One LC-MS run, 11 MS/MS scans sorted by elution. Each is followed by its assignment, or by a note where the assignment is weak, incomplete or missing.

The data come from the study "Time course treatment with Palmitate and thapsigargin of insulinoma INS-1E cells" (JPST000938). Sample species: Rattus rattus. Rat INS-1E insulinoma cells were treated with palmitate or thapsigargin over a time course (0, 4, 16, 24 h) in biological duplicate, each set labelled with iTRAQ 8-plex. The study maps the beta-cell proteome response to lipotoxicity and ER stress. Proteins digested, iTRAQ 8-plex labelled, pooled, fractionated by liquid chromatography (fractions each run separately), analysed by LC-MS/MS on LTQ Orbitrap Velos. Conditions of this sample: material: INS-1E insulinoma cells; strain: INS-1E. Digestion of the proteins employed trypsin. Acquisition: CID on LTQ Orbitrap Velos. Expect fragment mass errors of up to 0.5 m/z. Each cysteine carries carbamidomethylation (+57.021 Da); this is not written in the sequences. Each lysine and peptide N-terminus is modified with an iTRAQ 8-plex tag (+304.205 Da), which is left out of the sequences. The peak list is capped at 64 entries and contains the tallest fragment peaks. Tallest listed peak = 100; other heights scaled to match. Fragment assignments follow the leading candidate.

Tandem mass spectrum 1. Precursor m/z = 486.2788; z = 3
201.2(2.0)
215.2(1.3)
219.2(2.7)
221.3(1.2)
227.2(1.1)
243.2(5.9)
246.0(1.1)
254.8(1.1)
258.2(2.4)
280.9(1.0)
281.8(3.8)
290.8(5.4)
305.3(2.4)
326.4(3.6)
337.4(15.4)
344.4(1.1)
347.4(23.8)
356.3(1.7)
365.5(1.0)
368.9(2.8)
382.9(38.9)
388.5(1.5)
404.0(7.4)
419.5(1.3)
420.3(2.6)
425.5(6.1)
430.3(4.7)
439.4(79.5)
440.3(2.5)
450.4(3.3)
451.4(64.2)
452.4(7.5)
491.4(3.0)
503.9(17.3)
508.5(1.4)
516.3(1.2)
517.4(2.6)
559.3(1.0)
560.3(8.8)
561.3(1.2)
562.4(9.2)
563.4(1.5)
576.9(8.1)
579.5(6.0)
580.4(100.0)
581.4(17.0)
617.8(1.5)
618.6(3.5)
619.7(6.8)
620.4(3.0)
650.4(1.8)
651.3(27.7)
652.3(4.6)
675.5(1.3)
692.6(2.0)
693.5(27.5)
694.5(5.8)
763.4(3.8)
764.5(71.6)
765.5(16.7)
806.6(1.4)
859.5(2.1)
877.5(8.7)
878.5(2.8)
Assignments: 290.8: y2(2+), 347.4: y3(2+), 382.9: b4(2+), 404.0: y4(2+), 420.3: b1, 430.3: b5-18(2+), 439.4: b5(2+), 451.4: y1, 452.4: y1 M+1, 491.4: b2, 503.9: b6(2+), 562.4: y2-18, 563.4: y2-18 M+1, 580.4: y2, 581.4: y2 M+1, 651.3: b3, 652.3: b3 M+1, 693.5: y3, 694.5: y3 M+1, 764.5: b4, 765.5: b4 M+1, 859.5: b5-18, 877.5: b5, 878.5: b5 M+1
Peptide call: DACIIEK
Assignment confidence: 0.90
Measured neutral mass: 1455.815 Da

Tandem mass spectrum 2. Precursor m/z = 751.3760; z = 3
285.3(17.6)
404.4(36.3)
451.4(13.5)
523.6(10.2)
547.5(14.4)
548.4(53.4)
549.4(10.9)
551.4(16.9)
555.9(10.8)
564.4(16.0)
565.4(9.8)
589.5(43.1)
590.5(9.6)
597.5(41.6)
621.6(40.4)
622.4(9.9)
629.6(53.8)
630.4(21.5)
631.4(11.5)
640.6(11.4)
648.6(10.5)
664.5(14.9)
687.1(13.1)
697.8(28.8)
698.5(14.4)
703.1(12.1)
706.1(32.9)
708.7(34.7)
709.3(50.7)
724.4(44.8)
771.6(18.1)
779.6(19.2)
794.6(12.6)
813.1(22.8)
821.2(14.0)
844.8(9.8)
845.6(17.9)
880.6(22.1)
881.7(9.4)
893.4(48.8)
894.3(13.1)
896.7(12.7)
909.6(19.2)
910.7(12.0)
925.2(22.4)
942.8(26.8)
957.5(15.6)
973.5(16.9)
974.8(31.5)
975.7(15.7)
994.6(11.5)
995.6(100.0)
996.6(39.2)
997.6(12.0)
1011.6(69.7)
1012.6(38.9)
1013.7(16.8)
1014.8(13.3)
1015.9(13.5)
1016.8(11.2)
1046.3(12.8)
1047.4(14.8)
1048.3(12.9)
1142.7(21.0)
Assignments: 404.4: b1, 451.4: y1, 548.4: y2, 549.4: y2 M+1, 551.4: b2, 555.9: y6(2+), 629.6: y7(2+), 640.6: b8(2+), 664.5: b3, 687.1: y8(2+), 779.6: b10(2+), 880.6: b5, 881.7: b5 M+1, 925.2: y12(2+), 973.5: y5, 995.6: b6, 996.6: b6 M+1, 1142.7: b7
Peptide call: VFITDDFHDM(diox)M(ox)PK
Assignment confidence: 0.80
Competing matches: VFITDDFHDM(diox)MP(ox)K (0.10)
Same sequence; the site is what is uncertain.
Measured neutral mass: 2251.106 Da

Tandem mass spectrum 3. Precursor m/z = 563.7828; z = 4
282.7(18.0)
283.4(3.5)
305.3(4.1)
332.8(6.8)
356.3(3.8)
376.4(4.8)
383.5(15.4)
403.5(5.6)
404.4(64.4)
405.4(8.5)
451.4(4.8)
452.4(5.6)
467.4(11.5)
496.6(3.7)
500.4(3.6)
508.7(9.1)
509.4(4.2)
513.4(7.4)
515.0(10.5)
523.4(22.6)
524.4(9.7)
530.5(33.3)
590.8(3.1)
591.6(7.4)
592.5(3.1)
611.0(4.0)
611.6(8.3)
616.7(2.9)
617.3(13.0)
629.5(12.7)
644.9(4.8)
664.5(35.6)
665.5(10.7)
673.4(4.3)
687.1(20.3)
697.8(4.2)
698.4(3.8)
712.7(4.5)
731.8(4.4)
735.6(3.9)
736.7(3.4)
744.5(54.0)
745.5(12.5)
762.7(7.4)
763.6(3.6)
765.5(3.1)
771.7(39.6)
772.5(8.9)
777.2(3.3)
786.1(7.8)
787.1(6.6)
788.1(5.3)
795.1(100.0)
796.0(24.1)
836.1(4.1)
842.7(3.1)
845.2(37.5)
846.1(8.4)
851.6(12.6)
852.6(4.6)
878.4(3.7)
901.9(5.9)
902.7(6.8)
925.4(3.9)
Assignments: 383.5: b4(2+), 404.4: b1, 405.4: b1 M+1, 451.4: y1, 523.4: a2, 530.5: y10(3+) or y2-18, 617.3: y12(3+), 629.5: y7(2+), 664.5: b3, 665.5: b3 M+1, 687.1: y8(2+), 697.8: b9(2+), 744.5: y9(2+), 765.5: b4, 771.7: b10(2+), 795.1: y10(2+), 851.6: y11(2+)
Peptide call: VFITDDFHDM(ox)M(diox)PK
Assignment confidence: 0.60
Competing matches: VFITDDFHDMM(diox)P(ox)K (0.30)
Same sequence; the site is what is uncertain.
Measured neutral mass: 2251.102 Da

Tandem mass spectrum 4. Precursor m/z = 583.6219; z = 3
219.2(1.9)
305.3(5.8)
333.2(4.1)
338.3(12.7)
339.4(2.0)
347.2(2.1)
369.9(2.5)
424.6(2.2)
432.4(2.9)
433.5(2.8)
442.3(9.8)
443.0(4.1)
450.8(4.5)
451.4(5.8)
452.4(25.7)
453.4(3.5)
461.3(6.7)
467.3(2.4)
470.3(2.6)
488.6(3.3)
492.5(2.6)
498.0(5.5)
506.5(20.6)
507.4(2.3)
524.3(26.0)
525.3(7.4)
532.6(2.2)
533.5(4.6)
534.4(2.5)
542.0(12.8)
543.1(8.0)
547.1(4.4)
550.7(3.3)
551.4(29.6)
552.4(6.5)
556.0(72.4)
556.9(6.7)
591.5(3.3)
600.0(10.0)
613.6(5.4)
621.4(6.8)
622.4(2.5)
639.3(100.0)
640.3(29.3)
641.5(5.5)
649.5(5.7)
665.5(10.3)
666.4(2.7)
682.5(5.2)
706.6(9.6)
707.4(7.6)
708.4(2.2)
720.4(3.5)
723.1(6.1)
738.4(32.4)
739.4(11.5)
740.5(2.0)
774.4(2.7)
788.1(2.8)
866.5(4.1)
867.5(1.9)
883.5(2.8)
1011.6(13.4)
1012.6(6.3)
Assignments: 338.3: y2, 369.9: y6(2+), 442.3: b4(2+), 452.4: b1, 453.4: b1 M+1, 467.3: y3, 506.5: b5(2+), 524.3: y4, 525.3: y4 M+1, 533.5: b2-18, 551.4: b2, 552.4: b2 M+1, 556.0: b6(2+), 600.0: y9(2+), 621.4: y5-18, 622.4: y5-18 M+1, 639.3: y5, 640.3: y5 M+1, 649.5: y10(2+), 665.5: b3, 666.4: b3 M+1, 706.6: b9(2+), 720.4: y6-18, 738.4: y6, 739.4: y6 M+1, 788.1: b10(2+), 883.5: b4, 1011.6: b5, 1012.6: b5 M+1
Peptide call: FVNW(diox)QVDGEYR
Assignment confidence: 0.90
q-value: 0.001 | Measured neutral mass: 1747.844 Da

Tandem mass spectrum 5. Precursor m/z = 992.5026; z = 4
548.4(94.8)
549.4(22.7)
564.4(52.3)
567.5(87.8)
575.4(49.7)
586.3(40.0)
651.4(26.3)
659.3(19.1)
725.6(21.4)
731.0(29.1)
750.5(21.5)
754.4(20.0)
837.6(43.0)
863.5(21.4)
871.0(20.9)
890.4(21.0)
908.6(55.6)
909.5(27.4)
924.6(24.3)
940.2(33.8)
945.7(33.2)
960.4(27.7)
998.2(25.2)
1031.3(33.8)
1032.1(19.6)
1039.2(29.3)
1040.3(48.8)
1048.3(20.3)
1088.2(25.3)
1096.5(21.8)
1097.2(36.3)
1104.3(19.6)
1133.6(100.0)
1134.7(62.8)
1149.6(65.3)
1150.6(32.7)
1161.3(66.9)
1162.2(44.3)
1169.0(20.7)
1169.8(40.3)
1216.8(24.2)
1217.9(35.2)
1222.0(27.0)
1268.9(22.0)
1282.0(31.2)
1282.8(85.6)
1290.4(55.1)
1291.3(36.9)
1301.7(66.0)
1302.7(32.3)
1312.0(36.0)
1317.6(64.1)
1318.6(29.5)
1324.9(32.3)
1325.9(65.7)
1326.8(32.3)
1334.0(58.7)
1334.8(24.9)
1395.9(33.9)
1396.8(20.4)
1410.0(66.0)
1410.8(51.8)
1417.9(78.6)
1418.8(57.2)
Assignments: 548.4: y2, 549.4: y2 M+1, 567.5: y9(2+) or b7(2+), 651.4: y11(2+), 750.5: y4, 837.6: y5, 871.0: b12(2+), 908.6: y6, 909.5: y6 M+1, 1039.2: b16-18(2+), 1048.3: b16(2+), 1133.6: y9 or b7, 1169.0: b18(2+), 1216.8: b19-18(2+), 1290.4: b20(2+), 1301.7: y11, 1302.7: y11 M+1, 1334.0: b21(2+), 1417.9: y25(2+) or b23(2+)
Peptide call: FGAYM(diox)QVHIQNDGPVTIELESPAPGAASSDPK
Assignment confidence: 0.30
Measured neutral mass: 3965.981 Da

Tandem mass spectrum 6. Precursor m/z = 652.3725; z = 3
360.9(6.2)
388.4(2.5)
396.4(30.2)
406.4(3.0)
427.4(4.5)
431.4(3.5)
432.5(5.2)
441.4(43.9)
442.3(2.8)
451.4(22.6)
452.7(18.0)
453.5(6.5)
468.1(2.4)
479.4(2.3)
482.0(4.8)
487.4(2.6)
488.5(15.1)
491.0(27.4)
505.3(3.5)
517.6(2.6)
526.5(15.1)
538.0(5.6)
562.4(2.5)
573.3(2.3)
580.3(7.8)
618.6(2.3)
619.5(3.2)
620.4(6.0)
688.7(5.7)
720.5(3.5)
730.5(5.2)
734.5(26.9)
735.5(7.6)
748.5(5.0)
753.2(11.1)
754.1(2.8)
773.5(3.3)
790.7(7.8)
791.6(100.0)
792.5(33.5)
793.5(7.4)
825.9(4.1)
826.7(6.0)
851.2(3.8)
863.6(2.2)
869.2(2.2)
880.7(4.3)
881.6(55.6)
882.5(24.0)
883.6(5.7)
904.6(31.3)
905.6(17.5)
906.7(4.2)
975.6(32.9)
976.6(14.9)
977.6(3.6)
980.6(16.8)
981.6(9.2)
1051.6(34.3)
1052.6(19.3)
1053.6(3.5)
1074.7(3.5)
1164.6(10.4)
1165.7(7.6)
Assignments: 396.4: y5(2+), 406.4: b1, 441.4: b5(2+), 451.4: y1, 452.7: y6(2+), 487.4: b2-18, 488.5: y7(2+), 491.0: b6(2+), 505.3: b2, 526.5: b7(2+), 538.0: y8(2+), 562.4: y2-18, 580.3: y2, 619.5: y3-18, 720.5: y4, 734.5: b4, 735.5: b4 M+1, 753.2: b12(2+), 773.5: y5-18, 791.6: y5, 792.5: y5 M+1, 863.6: b5-18, 881.6: b5, 882.5: b5 M+1, 904.6: y6, 905.6: y6 M+1, 975.6: y7, 976.6: y7 M+1, 980.6: b6, 981.6: b6 M+1, 1051.6: b7, 1052.6: b7 M+1, 1074.7: y8, 1164.6: b8, 1165.7: b8 M+1
Peptide call: TVDNFVALAT(-h2o)GEK
Assignment confidence: 0.85
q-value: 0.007 | Measured neutral mass: 1954.096 Da

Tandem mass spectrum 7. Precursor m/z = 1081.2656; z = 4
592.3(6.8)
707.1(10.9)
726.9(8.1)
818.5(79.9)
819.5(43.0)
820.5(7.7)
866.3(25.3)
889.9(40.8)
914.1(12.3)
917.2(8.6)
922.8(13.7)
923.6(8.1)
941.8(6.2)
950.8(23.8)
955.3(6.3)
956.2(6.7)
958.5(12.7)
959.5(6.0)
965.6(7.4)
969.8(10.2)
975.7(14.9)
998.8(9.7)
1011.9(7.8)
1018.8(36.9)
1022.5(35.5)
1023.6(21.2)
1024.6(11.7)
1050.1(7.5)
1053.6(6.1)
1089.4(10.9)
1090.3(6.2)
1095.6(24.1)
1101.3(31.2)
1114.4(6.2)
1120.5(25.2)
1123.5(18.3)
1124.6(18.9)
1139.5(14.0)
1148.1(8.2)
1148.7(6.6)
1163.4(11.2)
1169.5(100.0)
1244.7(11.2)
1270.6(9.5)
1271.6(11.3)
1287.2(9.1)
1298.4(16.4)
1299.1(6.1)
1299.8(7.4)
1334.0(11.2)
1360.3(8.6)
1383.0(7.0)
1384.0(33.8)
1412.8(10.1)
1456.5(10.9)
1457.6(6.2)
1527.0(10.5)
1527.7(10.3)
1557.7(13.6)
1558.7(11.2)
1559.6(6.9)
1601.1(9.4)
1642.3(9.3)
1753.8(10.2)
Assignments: 592.3: y4, 707.1: b10(2+), 818.5: y6, 819.5: y6 M+1, 889.9: b21(3+), 922.8: b22(3+), 965.6: y7, 998.8: b6-18, 1022.5: y8, 1023.6: y8 M+1, 1089.4: b16(2+), 1095.6: b7-18, 1101.3: b27(3+), 1123.5: y9, 1270.6: y10, 1287.2: b32(3+), 1298.4: b20(2+), 1334.0: b21(2+), 1412.8: b10, 1456.5: y12, 1457.6: y12 M+1, 1527.0: b25(2+), 1557.7: y13, 1558.7: y13 M+1, 1753.8: y31(2+)
Peptide call: ERPEISPPSDFEHTIHVGFDAVTGEFTGM(ox)PEQW(diox)AR
Assignment confidence: 0.35
Measured neutral mass: 4321.033 Da

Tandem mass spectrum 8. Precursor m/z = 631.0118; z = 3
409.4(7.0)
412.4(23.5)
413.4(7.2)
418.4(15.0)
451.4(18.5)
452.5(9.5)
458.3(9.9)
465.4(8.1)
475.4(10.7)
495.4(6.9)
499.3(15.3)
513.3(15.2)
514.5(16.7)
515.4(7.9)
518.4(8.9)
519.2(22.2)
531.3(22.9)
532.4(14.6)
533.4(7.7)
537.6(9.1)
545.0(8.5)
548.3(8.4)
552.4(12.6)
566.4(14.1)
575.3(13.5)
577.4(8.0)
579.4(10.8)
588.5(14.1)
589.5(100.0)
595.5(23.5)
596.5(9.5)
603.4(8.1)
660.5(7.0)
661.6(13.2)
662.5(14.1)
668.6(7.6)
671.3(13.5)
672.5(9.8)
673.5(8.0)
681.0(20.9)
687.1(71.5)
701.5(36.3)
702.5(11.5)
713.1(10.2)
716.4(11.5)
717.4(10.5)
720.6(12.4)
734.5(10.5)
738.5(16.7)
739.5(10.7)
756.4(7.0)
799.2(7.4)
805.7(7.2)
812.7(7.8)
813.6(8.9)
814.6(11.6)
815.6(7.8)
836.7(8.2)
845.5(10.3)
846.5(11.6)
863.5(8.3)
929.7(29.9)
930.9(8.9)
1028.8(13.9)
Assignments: 418.4: b1, 519.2: y4, 579.4: b8(2+), 588.5: b3, 681.0: y12(2+), 687.1: b10(2+), 701.5: b4, 702.5: b4 M+1, 716.4: y6-18, 814.6: b5, 815.6: b5 M+1, 929.7: b6, 1028.8: b7
Peptide call: LLGILDVENTP(ox)CAR
Assignment confidence: 0.70
Measured neutral mass: 1890.014 Da

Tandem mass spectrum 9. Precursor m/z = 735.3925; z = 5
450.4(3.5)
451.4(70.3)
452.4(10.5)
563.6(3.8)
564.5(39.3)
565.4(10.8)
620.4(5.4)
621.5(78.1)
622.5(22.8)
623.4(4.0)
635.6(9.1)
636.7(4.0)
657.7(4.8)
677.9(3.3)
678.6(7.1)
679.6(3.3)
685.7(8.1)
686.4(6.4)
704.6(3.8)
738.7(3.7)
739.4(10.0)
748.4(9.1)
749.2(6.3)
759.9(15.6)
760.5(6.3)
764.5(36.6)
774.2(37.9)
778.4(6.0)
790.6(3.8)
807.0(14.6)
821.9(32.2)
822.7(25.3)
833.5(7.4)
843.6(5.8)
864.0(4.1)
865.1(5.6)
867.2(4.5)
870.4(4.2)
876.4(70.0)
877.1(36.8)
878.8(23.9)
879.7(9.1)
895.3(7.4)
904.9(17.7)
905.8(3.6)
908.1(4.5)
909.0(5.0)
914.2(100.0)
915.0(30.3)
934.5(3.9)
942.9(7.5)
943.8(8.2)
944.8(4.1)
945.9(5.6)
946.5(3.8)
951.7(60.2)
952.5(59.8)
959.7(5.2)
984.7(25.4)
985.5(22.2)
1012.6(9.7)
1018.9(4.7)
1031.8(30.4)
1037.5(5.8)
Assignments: 451.4: y1, 452.4: y1 M+1, 564.5: y2, 565.4: y2 M+1, 621.5: y3, 622.5: y3 M+1, 635.6: b9(2+), 704.6: y4-18, 748.4: b4 or b11(2+), 843.6: b5-18, 878.8: b13(2+), 895.3: y13(2+), 959.7: y14(2+)
Peptide call: QFAPIHAEAPEFIEM(ox)SVEQEILVTGIK and a sodium ion in place of a proton (+21.982 Da), position not fixed by the fragments
Assignment confidence: 0.35
Measured neutral mass: 3671.926 Da

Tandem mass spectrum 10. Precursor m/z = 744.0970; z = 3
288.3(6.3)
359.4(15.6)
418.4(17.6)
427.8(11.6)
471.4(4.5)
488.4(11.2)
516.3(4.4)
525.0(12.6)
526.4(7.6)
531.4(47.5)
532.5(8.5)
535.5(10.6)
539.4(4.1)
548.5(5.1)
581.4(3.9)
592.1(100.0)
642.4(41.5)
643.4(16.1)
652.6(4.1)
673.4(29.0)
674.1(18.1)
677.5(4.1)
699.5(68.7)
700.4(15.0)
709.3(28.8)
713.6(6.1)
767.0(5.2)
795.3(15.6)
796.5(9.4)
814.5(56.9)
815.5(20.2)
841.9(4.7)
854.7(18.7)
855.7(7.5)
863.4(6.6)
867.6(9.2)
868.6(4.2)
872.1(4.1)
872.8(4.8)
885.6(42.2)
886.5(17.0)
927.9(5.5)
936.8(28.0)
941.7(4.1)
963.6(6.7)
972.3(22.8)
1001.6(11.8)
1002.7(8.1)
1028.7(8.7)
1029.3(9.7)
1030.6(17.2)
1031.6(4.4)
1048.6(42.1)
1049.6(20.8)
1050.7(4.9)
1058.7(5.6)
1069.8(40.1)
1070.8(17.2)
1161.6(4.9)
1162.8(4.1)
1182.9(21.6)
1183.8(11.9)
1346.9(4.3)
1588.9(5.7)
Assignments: 288.3: y2, 359.4: y3, 418.4: b1, 488.4: y4, 525.0: y10(2+), 531.4: b2, 532.5: b2 M+1, 535.5: b7(2+), 581.4: y11(2+), 592.1: b8(2+), 642.4: y6, 643.4: y6 M+1, 673.4: b9(2+), 699.5: y7, 700.4: y7 M+1, 709.3: b10(2+), 713.6: a4, 795.3: b12(2+), 814.5: y8, 815.5: y8 M+1, 854.7: b5, 855.7: b5 M+1, 872.1: b14(2+), 885.6: y9, 886.5: y9 M+1, 927.9: b15-18(2+), 936.8: b15(2+), 941.7: b6, 972.3: b16(2+), 1028.7: b17(2+), 1048.6: y10, 1049.6: y10 M+1, 1069.8: b7, 1070.8: b7 M+1, 1161.6: y11, 1162.8: y11 M+1, 1182.9: b8, 1183.8: b8 M+1, 1588.9: b12
Peptide call: LLPILSQIYADGPGEALR
Assignment confidence: 0.99
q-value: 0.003 | Measured neutral mass: 2229.269 Da

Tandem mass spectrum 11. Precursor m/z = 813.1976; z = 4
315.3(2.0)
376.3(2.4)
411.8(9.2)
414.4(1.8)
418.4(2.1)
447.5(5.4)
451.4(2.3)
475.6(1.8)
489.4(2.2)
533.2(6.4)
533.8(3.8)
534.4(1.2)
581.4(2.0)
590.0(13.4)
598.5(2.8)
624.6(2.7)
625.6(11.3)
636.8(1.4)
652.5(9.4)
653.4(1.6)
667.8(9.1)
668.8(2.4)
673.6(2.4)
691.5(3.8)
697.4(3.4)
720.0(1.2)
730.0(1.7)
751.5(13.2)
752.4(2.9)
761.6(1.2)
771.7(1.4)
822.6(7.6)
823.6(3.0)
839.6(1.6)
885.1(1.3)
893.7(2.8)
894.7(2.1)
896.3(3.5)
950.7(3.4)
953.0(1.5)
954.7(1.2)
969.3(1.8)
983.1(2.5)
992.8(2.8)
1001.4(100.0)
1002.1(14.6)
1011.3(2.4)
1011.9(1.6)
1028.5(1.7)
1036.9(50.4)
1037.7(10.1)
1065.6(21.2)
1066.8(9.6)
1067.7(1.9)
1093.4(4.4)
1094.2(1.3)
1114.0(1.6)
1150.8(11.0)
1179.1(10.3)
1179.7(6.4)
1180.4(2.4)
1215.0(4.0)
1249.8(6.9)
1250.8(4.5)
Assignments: 411.8: b5(2+), 418.4: b1, 451.4: y1, 489.4: b2, 590.0: b9(2+), 598.5: y2, 625.6: b10(2+), 652.5: b3, 653.4: b3 M+1, 697.4: y3, 751.5: b4, 752.4: b4 M+1, 822.6: b5, 823.6: b5 M+1, 893.7: b6, 894.7: b6 M+1, 896.3: y14(2+), 950.7: b7, 1001.4: y16(2+) or b18-18(2+), 1036.9: y17(2+), 1065.6: b8, 1150.8: y19(2+), 1179.1: y20(2+), 1249.8: b10, 1250.8: b10 M+1
Peptide call: LAYVAAGDLAPINAFIGGLAAQEVM(ox)K, carrying a sodium ion in place of a proton (+21.982 Da) at an undetermined site
Assignment confidence: 0.90
Measured neutral mass: 3248.761 Da